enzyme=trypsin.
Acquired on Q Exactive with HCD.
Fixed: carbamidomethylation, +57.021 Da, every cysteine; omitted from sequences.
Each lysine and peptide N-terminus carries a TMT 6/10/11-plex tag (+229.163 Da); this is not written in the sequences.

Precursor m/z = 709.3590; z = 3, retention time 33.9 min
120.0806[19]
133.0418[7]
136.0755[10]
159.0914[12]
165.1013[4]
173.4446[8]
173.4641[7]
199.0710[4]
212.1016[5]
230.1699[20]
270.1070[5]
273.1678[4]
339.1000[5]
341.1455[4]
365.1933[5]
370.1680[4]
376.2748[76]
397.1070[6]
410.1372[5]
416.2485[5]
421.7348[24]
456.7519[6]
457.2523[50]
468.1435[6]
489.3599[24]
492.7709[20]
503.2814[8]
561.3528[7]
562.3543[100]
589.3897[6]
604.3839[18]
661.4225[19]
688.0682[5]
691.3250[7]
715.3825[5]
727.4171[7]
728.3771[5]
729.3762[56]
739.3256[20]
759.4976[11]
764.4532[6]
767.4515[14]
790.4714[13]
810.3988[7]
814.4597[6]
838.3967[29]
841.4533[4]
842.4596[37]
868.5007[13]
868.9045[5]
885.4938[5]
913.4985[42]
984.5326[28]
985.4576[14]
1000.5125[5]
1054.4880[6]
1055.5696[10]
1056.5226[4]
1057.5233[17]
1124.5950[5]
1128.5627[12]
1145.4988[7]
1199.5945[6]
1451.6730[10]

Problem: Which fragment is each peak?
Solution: 376.27 -> y1; 838.40 -> b5; 489.36 -> y2; 230.17 -> intact tag; 739.33 -> b4; 120.08 -> F immonium; 604.38 -> y3; 985.46 -> b6; 767.45 -> y4; 868.50 -> y5; 136.08 -> Y immonium; 810.40 -> a5; 133.04 -> C(cam) immonium; 1145.50 -> b7; 1124.60 -> y7-17

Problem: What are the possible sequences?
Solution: ECYGVFCLTYDLK (confidence 0.99)

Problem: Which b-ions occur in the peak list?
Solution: b4, b5, b6 and b7.

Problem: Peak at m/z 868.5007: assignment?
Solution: m/z 868.5007 represents y5, namely the last 5 residues (TYDLK), charge 1+.